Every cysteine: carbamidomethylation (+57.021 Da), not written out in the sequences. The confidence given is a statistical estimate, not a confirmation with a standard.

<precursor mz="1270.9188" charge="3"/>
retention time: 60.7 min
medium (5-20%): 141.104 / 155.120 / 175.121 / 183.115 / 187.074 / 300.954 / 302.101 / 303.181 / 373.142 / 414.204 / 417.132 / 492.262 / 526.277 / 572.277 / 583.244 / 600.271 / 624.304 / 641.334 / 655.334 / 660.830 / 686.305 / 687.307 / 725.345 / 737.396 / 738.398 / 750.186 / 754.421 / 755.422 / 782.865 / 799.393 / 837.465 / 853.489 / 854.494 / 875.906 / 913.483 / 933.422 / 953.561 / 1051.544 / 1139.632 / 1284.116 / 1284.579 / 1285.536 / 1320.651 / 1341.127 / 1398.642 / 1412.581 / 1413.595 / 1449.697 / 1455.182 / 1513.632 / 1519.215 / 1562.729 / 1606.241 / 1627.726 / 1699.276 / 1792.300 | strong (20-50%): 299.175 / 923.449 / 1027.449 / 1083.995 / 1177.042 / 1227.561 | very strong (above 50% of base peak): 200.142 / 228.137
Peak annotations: none
Rank 1: none found
Observed mass: 3809.735 Da

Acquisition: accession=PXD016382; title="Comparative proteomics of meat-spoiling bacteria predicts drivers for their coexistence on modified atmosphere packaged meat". Conditions of this sample: material: bacterial cells; medium: meat simulation medium; time: exponential growth phase. Peptides were produced with trypsin as the protease. Mass spectrometer: Q Exactive HF-X. Fragmentation method: HCD.